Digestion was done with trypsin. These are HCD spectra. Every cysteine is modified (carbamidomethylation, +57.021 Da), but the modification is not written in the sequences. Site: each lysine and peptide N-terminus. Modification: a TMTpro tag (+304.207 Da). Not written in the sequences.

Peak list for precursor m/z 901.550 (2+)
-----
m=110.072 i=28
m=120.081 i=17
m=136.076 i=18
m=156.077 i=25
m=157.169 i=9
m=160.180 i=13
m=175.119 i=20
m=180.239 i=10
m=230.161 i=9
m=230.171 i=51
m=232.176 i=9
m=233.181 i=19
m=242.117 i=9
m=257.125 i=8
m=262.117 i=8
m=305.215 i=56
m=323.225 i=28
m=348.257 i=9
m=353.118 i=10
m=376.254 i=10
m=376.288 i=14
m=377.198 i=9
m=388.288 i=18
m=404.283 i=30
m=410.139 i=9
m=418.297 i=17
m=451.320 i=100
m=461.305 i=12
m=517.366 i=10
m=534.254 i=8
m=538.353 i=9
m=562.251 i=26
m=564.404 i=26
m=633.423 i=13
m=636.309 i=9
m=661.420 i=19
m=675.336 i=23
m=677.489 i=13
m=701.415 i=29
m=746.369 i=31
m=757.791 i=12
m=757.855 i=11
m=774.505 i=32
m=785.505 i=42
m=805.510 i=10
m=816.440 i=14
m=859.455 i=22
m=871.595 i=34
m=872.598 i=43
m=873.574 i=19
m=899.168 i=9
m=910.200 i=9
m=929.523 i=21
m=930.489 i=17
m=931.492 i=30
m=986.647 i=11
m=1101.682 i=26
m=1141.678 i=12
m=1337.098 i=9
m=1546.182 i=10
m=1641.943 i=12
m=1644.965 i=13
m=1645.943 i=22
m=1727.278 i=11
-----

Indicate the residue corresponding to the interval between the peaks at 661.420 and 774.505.
Observed 113.085, residue mass 113.084, matched to leucine or isoleucine (L/I).

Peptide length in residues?
The peptide has 11 residues.

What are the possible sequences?
VSGLLVLDYSK (very high, 98%)

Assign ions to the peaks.
136.08 = imm(Y), 305.22 = whole tag, 376.29 = a1, 404.28 = b1, 451.32 = y1, 538.35 = y2, 633.42 = a4, 661.42 = b4, 701.42 = y3, 774.51 = b5, 816.44 = y4, 873.57 = b6, 929.52 = y5, 1101.68 = b8, 1141.68 = y7

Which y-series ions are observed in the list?
y1, y2, y3, y4, y5 and y7.

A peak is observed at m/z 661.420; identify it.
Identity of m/z 661.420: b4 - the first 4 residues (VSGL), charge 1+.